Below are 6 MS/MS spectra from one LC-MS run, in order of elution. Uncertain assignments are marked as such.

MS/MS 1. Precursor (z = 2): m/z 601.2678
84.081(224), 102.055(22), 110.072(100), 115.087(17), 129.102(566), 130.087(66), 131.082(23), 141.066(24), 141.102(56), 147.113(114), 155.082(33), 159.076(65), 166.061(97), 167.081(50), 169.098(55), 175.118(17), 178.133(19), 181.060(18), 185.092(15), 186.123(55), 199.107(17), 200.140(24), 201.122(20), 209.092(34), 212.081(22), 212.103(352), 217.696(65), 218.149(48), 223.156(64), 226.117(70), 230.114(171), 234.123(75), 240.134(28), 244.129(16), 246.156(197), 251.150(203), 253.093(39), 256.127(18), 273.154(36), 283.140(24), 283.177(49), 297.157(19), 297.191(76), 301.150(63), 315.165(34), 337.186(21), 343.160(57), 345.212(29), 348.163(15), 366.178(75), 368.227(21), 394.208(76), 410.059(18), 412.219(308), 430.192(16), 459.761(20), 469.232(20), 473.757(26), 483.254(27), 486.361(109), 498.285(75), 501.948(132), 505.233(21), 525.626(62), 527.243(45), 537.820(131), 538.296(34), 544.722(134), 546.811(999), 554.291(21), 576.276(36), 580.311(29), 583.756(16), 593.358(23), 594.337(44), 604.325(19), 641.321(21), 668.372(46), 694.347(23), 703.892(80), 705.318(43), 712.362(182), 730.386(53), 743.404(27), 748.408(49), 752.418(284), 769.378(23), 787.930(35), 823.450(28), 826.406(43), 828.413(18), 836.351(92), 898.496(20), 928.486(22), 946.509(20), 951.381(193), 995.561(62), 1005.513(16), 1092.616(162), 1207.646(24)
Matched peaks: 175.118 -> y1 +R, 246.156 -> y2 +A, 505.233 -> y5 +SGD, 576.276 -> y6 +A, 705.318 -> y7 +E, 836.351 -> y8 +M, 951.381 -> y9 +D, 544.722 -> y10(2+) +H, 251.150 -> b2 +LH, 366.178 -> b3 +D, 348.163 -> b3-H2O, 223.156 -> a2, 102.055 -> imm E, 110.072 -> imm H
Possible sequences:
1. LHDMEASGDAR: 99%
Formula: C47H76N16O19S
Precursor error: +1.4 ppm
Backbone bonds with an ion: 8 of 10
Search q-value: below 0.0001
Precursor neutral mass: 1200.521 Da
Another precursor seems to contribute: ASAAPAKDPPARTAPGPTK [z=3] - 147.113 -> y1, 159.076 -> b2, 230.114 -> b3, 301.150 -> b4, 345.212 -> y3, 712.362 -> b8, 995.561 -> y10, 1092.616 -> y11, 1207.646 -> y12

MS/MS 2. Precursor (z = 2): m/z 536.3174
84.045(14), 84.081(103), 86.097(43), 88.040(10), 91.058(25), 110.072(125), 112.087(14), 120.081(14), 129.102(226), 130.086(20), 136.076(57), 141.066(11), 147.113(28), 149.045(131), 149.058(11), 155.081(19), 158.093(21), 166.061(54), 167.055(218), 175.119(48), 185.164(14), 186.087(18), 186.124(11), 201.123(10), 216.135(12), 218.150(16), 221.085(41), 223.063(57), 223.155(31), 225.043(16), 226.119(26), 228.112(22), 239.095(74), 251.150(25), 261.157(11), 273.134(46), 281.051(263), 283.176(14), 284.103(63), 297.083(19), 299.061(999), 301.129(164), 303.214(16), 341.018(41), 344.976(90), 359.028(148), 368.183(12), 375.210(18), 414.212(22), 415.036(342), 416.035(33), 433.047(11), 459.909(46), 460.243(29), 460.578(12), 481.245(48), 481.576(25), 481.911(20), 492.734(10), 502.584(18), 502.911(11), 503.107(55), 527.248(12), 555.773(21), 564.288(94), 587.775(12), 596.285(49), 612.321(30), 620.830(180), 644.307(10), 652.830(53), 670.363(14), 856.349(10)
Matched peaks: 147.113 -> y1 +K, 303.214 -> y2 +R, 186.087 -> b2 +NA, 129.102 -> y1-H2O, 130.086 -> y1-NH3, 158.093 -> a2, 84.045 -> imm Q-NH3, 84.081 -> imm K-NH3, 86.097 -> imm L/I, 112.087 -> imm R-NH3
Possible sequences:
1. NAASQLAIRK: 50%
Precursor neutral mass: 1070.620 Da

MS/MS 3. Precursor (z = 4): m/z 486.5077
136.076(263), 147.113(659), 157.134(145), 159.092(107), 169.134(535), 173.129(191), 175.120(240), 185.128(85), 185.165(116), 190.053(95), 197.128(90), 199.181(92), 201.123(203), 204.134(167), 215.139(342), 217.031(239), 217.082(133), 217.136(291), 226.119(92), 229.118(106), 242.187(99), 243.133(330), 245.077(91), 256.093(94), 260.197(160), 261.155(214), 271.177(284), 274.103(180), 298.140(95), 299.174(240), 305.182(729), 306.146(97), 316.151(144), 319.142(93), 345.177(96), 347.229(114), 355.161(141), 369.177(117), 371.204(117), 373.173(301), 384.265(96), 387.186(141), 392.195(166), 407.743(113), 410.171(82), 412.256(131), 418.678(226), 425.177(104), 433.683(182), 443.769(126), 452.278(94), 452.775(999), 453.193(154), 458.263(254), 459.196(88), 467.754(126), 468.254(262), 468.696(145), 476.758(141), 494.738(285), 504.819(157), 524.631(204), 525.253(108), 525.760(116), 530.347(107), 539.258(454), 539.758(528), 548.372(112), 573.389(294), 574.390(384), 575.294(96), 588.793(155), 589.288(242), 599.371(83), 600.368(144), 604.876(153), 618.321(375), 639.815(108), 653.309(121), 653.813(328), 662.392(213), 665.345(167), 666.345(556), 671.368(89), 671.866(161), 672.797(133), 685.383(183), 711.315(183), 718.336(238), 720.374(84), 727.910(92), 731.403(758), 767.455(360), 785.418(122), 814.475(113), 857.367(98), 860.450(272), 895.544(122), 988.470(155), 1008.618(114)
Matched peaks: 147.113 -> y1 +K, 767.455 -> y7, 895.544 -> y8 +K, 1008.618 -> y9 +I, 504.819 -> y9(2+), 604.876 -> y11(2+) +TV, 662.392 -> y12(2+) +D, 727.910 -> y13(2+) +M, 785.418 -> y14(2+) +D, 588.793 -> b10(2+), 201.123 -> y2-NH3, 271.177 -> y3-H2O, 217.136 -> a2
Possible sequences:
1. LMEDMDTVIKPRPQAAK: 90%
Formula: C83H143N23O26S2
Precursor error: +0.0 ppm
Backbone bonds with an ion: 8 of 16
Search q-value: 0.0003
Precursor neutral mass: 1942.002 Da

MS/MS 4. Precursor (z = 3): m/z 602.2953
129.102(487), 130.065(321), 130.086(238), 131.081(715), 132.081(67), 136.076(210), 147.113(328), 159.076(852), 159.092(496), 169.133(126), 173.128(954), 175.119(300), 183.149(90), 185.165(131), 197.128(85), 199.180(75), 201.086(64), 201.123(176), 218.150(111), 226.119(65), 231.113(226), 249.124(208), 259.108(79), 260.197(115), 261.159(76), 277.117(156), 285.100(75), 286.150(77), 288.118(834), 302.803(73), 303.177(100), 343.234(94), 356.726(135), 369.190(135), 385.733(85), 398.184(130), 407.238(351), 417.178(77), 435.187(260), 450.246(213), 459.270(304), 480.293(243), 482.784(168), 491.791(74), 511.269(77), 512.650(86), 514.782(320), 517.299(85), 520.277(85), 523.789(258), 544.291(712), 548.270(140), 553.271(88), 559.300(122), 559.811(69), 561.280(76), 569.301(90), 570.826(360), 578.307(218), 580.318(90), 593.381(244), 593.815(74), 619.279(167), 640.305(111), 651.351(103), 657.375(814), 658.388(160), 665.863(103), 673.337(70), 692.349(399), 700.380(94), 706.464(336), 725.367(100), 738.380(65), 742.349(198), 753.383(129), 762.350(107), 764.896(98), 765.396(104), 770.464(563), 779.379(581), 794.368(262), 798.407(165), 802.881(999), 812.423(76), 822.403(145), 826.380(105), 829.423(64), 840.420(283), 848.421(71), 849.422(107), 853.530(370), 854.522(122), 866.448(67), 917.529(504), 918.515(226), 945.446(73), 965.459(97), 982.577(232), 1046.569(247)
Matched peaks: 175.119 -> y1 +R, 303.177 -> y2 +Q, 450.246 -> y3 +F, 578.307 -> y4 +Q, 692.349 -> y5 +N, 779.379 -> y6 +S, 965.459 -> y7 +W, 802.881 -> y13(2+), 201.123 -> b2 +SL, 569.301 -> b5 +PRD, 753.383 -> b7 +PS, 840.420 -> b8 +S, 286.150 -> y2-NH3, 561.280 -> y4-NH3, 762.350 -> y6-NH3, 794.368 -> y13-NH3(2+), 822.403 -> b8-H2O, 548.270 -> b10-H2O(2+), 173.128 -> a2, 812.423 -> a8, 369.190 -> internal PRD, 553.271 -> internal PRDPS, 640.305 -> internal PRDPSS, 159.092 -> imm W
Possible sequences:
1. SLPRDPSSWSNQFQR: 99%
Formula: C78H117N25O25
Precursor error: -0.6 ppm
Backbone bonds with an ion: 10 of 14
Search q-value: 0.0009
Precursor neutral mass: 1803.864 Da

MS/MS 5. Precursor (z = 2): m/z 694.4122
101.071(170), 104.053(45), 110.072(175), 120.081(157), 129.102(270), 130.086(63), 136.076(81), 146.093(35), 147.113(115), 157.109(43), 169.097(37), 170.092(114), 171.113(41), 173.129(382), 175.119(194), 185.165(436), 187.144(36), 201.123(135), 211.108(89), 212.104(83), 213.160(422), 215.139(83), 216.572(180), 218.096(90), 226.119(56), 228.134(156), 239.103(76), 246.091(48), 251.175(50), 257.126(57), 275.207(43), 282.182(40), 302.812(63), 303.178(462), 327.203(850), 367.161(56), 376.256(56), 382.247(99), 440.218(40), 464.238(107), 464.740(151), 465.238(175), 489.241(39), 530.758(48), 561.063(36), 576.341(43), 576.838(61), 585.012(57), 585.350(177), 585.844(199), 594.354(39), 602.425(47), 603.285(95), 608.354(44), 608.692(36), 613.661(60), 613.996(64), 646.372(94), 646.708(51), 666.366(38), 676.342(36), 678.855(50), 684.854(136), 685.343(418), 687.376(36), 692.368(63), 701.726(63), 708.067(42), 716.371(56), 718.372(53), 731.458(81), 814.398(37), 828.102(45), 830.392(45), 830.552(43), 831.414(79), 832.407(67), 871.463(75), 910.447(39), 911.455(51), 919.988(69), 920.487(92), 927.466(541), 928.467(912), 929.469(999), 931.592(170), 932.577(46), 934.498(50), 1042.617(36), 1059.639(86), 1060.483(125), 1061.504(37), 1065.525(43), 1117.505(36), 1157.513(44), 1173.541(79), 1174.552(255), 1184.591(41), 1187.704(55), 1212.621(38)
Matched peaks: 147.113 -> y1 +K, 275.207 -> y2 +K, 376.256 -> y3 +T, 602.425 -> y5 +LL, 731.458 -> y6 +E, 931.592 -> y8 +TV, 1059.639 -> y9 +Q, 1187.704 -> y10 +Q, 594.354 -> y10(2+), 201.123 -> b2 +SL, 129.102 -> y1-H2O, 130.086 -> y1-NH3, 1042.617 -> y9-NH3, 585.350 -> y10-H2O(2+), 585.844 -> y10-NH3(2+), 440.218 -> b4-NH3, 173.129 -> a2, 101.071 -> imm Q
Possible sequences:
1. SLQQTVELLTKK: 90%
Formula: C61H110N16O20
Precursor error: +1.2 ppm
Backbone bonds with an ion: 8 of 11
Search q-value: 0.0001
Precursor neutral mass: 1386.810 Da

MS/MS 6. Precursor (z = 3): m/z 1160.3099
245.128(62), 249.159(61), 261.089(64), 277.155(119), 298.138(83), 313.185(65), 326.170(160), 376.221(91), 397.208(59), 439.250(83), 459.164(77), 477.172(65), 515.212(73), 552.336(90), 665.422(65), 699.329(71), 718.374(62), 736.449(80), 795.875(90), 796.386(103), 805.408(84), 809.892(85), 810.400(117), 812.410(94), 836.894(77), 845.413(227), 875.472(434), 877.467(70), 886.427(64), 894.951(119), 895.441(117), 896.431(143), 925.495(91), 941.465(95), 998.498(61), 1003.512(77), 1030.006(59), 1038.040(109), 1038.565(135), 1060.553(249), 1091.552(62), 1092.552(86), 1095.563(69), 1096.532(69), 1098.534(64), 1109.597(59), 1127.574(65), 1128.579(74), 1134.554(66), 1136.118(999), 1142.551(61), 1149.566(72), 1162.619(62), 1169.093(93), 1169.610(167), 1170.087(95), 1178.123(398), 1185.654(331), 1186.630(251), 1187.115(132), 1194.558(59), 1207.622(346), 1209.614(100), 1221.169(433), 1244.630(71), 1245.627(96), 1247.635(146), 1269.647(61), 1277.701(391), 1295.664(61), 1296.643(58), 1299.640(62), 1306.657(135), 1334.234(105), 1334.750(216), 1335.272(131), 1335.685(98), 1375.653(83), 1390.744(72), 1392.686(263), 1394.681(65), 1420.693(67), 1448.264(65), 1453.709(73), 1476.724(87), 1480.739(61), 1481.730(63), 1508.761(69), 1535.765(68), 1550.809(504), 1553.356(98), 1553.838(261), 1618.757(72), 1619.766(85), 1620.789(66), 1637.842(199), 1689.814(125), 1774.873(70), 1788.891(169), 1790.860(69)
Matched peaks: 1038.040 -> y17(2+), 1136.118 -> y19(2+) +PV, 1221.169 -> y21(2+) +AV, 1277.701 -> y22(2+) +L, 1334.234 -> y23(2+) +L, 1553.356 -> y27(2+), 261.089 -> b2 +EM, 699.329 -> b6, 812.410 -> b7 +L, 925.495 -> b8 +L, 1038.565 -> b9 +L, 1109.597 -> b10 +A, 1127.574 -> y19-NH3(2+), 439.250 -> internal IPLD, 552.336 -> internal PLDLL
Possible sequences:
1. EMIPLDLLLAVPVPGVNIEEHLQLRQEEKR: 90%
Formula: C155H260N42O46S
Precursor error: +1.8 ppm
Backbone bonds with an ion: 9 of 29
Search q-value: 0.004
Precursor neutral mass: 3477.908 Da

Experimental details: Species of origin: Mus musculus. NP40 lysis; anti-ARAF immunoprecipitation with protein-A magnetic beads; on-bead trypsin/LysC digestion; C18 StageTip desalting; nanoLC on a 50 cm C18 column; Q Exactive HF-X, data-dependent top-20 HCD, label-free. Recorded for this sample: strain: NRAS-mutated mouse melanoma cells; material: cultured melanoma cells; medium: HAM F-12 with 10% fetal bovine serum; extract: anti-ARAF immunoprecipitation, on-bead tryptic digest. Enzyme: trypsin. The instrument was Q Exactive HF-X, and the fragmentation method was HCD.